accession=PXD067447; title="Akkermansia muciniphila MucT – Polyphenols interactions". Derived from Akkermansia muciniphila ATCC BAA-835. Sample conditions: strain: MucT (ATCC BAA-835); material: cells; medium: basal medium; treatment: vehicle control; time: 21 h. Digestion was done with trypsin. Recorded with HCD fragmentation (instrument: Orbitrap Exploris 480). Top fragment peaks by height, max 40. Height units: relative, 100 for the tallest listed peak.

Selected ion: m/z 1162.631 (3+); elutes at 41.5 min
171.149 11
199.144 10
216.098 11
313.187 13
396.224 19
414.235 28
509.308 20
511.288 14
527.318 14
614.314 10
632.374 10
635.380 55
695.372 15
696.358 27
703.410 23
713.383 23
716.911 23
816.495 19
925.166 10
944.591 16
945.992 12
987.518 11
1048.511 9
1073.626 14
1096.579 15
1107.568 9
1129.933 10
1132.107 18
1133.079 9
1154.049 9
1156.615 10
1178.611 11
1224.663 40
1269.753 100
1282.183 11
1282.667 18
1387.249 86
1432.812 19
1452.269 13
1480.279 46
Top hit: VVNTLGEPIDGKGPIEAEAYYPVEKIASGIISR
Probability: 0.90
Mods: none; Formula: C157H253N39O50; Monoisotopic mass: 3484.8454 Da; Matched intensity: 86%; Cleavages seen: 16 of 32; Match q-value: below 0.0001; Protein: ATP synthase subunit alpha (atpA, B2UNX6); Protein positions: 103-135; Protein's organism: Akkermansia muciniphila; Neutral mass: 3484.871 Da; Order taken from the database: G6-E7, P8-I9, G11-K12, G13-A19, P22-V23, S28-R33
Peak identities:
632.374	y6
703.410	y7
816.495	y8
944.591	y9
1073.626	y10
1269.753	y12
635.380	y12++
1432.812	y13
716.911	y13++
1132.107	y21++
1224.663	y23++
1282.183	y24++
1387.249	y26++
1480.279	y28++
1096.579	y31+++
199.144	b2
313.187	b3
414.235	b4
527.318	b5
713.383	b7
945.992	b19++
396.224	b4-H2O
509.308	b5-H2O
695.372	b7-H2O
696.358	b7-NH3
171.149	a2
1156.615	prec-H2O+++
216.098	internal NT
511.288	internal PIDGK